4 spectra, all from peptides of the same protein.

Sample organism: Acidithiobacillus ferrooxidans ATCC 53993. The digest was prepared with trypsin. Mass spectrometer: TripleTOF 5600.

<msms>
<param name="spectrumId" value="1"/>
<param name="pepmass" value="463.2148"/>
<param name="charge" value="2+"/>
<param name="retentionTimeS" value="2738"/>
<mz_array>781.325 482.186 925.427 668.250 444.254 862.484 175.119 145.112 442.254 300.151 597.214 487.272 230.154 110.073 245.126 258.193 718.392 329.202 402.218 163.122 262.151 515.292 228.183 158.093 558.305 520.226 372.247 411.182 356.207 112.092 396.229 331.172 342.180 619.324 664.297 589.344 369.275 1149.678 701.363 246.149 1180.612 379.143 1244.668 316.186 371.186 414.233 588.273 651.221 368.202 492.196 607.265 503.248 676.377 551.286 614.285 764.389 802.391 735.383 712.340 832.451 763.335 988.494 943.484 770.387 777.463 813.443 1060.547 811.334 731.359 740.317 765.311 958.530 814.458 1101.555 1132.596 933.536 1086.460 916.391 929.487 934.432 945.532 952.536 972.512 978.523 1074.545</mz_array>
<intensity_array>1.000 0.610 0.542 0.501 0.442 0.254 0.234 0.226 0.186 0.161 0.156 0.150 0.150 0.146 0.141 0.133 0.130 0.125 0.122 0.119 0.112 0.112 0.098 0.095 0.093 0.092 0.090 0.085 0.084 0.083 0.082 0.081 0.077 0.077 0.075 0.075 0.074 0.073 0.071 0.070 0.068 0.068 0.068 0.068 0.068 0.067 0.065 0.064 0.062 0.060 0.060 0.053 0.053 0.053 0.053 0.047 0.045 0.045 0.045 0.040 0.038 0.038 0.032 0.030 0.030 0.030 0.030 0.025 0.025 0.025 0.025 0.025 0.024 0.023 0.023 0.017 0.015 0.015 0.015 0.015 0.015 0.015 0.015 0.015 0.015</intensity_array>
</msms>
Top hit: (itraq4)-LADAC(mmts)SR
Posterior probability: 0.99
Next best: none
Labelled peaks: {"y1-NH3": 158.093, "y1": 175.119, "y2-NH3": 245.126, "b1": 258.193, "y2": 262.151, "b3": 444.254, "y4": 482.186, "b4": 515.292, "y5": 597.214, "y6-NH3": 651.221, "b5": 664.297, "y6": 668.250}

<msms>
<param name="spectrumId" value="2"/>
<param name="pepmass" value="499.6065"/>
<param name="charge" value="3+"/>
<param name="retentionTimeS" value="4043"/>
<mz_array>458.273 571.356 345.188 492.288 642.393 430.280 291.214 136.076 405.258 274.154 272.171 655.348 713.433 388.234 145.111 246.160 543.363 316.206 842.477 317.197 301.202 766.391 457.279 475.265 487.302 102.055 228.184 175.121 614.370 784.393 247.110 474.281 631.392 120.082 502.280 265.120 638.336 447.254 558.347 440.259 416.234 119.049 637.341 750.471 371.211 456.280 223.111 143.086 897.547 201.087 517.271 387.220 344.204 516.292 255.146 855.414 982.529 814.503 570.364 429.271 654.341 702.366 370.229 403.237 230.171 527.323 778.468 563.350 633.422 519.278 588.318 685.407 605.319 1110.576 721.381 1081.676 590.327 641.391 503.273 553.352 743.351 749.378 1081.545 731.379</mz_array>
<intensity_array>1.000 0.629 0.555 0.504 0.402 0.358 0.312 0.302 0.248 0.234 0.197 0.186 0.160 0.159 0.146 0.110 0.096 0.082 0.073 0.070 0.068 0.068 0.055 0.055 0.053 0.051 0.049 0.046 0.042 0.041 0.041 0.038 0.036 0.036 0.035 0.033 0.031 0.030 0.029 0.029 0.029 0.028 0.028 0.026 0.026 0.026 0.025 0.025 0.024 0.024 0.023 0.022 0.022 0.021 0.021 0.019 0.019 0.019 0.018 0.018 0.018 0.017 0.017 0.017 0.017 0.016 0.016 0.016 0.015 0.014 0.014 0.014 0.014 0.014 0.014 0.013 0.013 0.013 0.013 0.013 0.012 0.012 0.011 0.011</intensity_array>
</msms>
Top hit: (itraq4)-EALLAAEYSNK(itraq4)
Posterior probability: 0.99
Next best: none
Labelled peaks: {"imm(E)": 102.055, "imm(Y)": 136.076, "whole tag": 145.111, "int(AE)": 201.087, "a1": 246.160, "b1": 274.154, "y1": 291.214, "a2": 317.197, "b2": 345.188, "y2-NH3": 388.234, "y2": 405.258, "a3": 430.280, "b3-H2O": 440.259, "b3": 458.273, "y3-H2O": 474.281, "y3-NH3": 475.265, "y3": 492.288, "a4": 543.363, "b4-H2O": 553.352, "b4": 571.356, "y4-H2O": 637.341, "y4-NH3": 638.336, "b5": 642.393, "y4": 655.348, "b6": 713.433, "y5-H2O": 766.391, "y5": 784.393, "b7": 842.477}

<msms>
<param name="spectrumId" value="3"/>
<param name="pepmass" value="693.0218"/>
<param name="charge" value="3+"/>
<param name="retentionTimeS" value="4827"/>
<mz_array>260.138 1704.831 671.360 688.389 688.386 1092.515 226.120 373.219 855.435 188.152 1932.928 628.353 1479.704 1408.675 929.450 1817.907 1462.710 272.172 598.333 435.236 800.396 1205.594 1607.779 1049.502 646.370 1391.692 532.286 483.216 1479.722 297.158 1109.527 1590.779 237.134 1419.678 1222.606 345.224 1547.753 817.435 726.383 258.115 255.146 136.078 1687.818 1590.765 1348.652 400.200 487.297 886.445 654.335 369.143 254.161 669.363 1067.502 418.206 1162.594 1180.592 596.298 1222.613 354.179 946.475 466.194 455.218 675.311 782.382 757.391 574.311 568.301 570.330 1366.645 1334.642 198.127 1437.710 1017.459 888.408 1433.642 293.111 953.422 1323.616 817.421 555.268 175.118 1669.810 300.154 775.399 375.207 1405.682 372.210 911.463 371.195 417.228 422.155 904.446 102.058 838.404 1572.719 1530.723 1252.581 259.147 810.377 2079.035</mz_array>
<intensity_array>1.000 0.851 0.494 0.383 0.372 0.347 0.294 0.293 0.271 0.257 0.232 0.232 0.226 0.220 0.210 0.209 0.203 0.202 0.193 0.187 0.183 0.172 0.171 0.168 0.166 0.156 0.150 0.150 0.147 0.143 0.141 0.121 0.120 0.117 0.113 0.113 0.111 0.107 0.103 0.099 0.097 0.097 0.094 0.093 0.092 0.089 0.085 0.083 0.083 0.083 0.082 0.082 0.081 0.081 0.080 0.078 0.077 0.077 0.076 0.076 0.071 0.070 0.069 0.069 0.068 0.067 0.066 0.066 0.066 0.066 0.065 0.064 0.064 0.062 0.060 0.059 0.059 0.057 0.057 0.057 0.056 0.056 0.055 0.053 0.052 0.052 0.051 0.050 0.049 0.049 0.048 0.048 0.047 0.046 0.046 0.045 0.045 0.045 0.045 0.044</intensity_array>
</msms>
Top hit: (itraq4)-DLPQAGEIYEEPRYPR
Posterior probability: 0.99
Next best: none
Labelled peaks: {"imm(Y)": 136.078, "y1": 175.118, "int(PQ)": 226.120, "y2-H2O": 254.161, "y2-NH3": 255.146, "b1": 260.138, "y2": 272.172, "int(YE)": 293.111, "int(PQA)": 297.158, "int(GEI)": 300.154, "a2": 345.224, "int(PQAG)": 354.179, "int(AGEI)": 371.195, "b2": 373.219, "y3-NH3": 418.206, "int(YEE)": 422.155, "y3": 435.236, "int(PQAGE)": 483.216, "y8++": 555.268, "y4-NH3": 574.311, "b4": 598.333, "b5": 669.363, "y5-NH3": 671.360, "y5": 688.389, "b6": 726.383, "y6-NH3": 800.396, "y6": 817.435, "b7-NH3": 838.404, "b7": 855.435, "y7-NH3": 929.450, "y7": 946.475, "y8-NH3": 1092.515, "y8": 1109.527, "y9-NH3": 1205.594, "y9": 1222.613, "y10-NH3": 1334.642, "y11": 1408.675, "y12-NH3": 1462.710, "y12": 1479.722, "y13-NH3": 1590.765, "y13": 1607.779, "y14-NH3": 1687.818, "y14": 1704.831, "y15": 1817.907}

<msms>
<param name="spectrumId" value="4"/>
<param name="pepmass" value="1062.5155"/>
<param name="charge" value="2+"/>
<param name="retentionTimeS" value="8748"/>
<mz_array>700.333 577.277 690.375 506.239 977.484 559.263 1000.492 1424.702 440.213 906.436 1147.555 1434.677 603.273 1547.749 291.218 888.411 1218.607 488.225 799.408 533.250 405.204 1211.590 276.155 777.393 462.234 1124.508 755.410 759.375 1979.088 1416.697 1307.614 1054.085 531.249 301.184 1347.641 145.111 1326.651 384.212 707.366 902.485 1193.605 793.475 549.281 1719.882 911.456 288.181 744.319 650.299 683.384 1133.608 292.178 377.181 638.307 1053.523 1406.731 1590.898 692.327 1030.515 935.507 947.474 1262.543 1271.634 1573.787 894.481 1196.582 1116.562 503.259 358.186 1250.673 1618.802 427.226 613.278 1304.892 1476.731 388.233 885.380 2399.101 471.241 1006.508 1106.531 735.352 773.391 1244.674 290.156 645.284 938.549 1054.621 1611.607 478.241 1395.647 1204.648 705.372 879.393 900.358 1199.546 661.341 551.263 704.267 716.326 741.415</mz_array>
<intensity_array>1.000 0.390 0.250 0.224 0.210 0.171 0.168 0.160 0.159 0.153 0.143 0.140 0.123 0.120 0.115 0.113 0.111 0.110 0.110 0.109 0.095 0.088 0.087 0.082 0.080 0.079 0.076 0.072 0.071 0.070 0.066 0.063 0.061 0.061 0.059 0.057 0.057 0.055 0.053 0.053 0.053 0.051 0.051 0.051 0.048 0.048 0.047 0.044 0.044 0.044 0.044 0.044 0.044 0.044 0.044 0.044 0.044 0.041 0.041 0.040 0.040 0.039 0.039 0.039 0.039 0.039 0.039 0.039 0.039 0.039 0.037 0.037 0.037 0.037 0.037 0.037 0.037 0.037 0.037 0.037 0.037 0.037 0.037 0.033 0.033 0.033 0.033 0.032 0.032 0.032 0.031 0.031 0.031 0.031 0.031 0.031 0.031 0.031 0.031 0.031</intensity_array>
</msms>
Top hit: (itraq4)-METALSEAFSNVPYC(mmts)K(itraq4)
Posterior probability: 0.99
Next best: none
Labelled peaks: {"whole tag": 145.111, "b1": 276.155, "y1": 291.218, "b2": 405.204, "y2": 440.213, "a3": 478.241, "b3-H2O": 488.225, "b3": 506.239, "b4-H2O": 559.263, "b4": 577.277, "y3": 603.273, "b5": 690.375, "y4": 700.333, "b6-H2O": 759.375, "b6": 777.393, "y5": 799.408, "b7-H2O": 888.411, "b7": 906.436, "b8": 977.484, "y7": 1000.492, "p-H2O++": 1053.523, "b9-H2O": 1106.531, "y8": 1147.555, "b10": 1211.590, "y9": 1218.607, "b11-H2O": 1307.614, "y10": 1347.641, "b12": 1424.702, "y11": 1434.677, "y12": 1547.749, "y13": 1618.802}

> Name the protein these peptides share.
Uncharacterized protein (DN052_07885, A0A2W1K320).

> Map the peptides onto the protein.
LADACSR (31-37), METALSEAFSNVPYCK (45-60), EALLAAEYSNK (98-108), DLPQAGEIYEEPRYPR (170-185).

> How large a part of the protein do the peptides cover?
They cover 15% of the protein, 50 of its 342 residues.